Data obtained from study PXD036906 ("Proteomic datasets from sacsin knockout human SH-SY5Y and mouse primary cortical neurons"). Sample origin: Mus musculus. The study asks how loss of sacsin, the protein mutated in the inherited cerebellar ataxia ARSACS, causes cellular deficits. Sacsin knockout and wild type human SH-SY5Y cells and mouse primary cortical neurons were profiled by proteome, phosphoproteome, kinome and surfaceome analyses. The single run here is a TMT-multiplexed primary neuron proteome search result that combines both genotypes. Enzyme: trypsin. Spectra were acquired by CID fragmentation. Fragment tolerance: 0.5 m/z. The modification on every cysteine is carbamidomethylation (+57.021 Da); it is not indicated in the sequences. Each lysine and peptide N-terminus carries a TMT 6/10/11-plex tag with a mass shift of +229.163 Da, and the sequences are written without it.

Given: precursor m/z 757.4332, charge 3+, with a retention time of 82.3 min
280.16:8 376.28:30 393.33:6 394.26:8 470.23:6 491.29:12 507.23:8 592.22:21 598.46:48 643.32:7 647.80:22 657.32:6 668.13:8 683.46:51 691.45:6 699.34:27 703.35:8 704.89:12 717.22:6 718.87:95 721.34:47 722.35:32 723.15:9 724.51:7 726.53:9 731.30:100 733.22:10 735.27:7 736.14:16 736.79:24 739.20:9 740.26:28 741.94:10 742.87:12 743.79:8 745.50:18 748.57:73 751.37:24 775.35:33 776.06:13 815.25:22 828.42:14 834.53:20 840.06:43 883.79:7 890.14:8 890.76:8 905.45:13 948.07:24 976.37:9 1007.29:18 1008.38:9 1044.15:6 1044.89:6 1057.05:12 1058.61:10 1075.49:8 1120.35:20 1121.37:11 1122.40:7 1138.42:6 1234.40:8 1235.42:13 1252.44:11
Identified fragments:
y1 +K: 376.28
y2 +D: 491.29
y3 +T: 592.22
y4 +E: 721.34
y5 +I: 834.53
y6 +A: 905.45
y7 +A: 976.37
y8 +V: 1075.49
y12++: 740.26
b7++: 598.46
b8++ +V: 647.80
b9++ +A: 683.46
b10++ +A: 718.87
b11++ +I: 775.35
b12++ +E: 840.06
b13++ +T: 890.76
b14++ +D: 948.07
y4-H2O: 703.35
y8-NH3: 1058.61
prec-H2O+++: 751.37
Proposed sequence: GKFTTSDVAAIETDK, 99%
PTMs: only the fixed ones; Formula: C92[13C]12H171N20[15N]3O32; Calculated monoisotopic mass: 2269.2774 Da; Intensity explained: 46%; Source protein: Hexokinase-1 (Hk1, P17710); Location: 388-402; Protein's organism: Mus musculus